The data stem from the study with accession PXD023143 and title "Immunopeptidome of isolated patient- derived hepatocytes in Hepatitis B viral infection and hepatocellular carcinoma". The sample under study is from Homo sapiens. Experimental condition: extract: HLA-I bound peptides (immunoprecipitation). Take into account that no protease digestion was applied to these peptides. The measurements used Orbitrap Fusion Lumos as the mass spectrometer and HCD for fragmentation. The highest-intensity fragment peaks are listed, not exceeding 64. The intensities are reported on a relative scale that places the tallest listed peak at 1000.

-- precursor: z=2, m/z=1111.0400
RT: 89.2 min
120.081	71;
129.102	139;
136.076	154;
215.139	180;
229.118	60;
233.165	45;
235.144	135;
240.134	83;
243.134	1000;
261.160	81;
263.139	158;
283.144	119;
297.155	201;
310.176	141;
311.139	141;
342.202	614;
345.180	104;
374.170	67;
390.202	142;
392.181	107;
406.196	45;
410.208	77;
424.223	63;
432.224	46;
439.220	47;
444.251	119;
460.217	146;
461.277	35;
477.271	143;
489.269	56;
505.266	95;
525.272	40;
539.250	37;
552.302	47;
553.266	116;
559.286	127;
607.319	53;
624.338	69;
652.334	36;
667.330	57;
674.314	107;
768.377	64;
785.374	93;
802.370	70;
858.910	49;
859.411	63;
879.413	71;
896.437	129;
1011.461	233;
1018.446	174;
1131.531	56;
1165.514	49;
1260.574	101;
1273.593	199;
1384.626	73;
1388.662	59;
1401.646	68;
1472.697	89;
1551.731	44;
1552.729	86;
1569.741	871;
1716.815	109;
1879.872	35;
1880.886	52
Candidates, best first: {"LEVYFPAQYVDQTDLEKY": "secure"}
Calculated mass: 2220.0627 Da | Precursor error: +1.3 ppm | Bonds covered: 14 of 17 | Protein's organism: Homo sapiens | Observed mass: 2220.065 Da | Order taken from the database: L1-E2, Y9-V10, K17-Y18
Labelled peaks:
120.08,imm. F
136.08,imm. Y
215.14,a(2)
229.12,int(EV)
235.14,int(VY-CO)
243.13,b(2)
263.14,int(VY)
283.14,int(YF-CO)
297.16,int(PAQ)
310.18,y(2)
311.14,int(YF)
342.20,b(3)
374.17,int(EVY-H2O)
392.18,int(EVY)
410.21,int(VYF)
439.22,y(3)
460.22,int(PAQY)
477.27,a(4)
505.27,b(4)
539.25,int(EVYF)
552.30,y(4)
559.29,int(PAQYV)
624.34,a(5)
652.33,b(5)
667.33,y(5)
674.31,int(PAQYVD)
768.38,y(6)
785.37,y(13)++
858.91,y(14)++
859.41,y(14)++ M+1
879.41,y(7)-NH3
896.44,y(7)
1011.46,y(8)
1273.59,y(10)
1384.63,y(11)-NH3
1401.65,y(11)
1472.70,y(12)
1551.73,y(13)-H2O
1552.73,y(13)-NH3
1569.74,y(13)
1716.82,y(14)
1879.87,y(15)
1880.89,y(15) M+1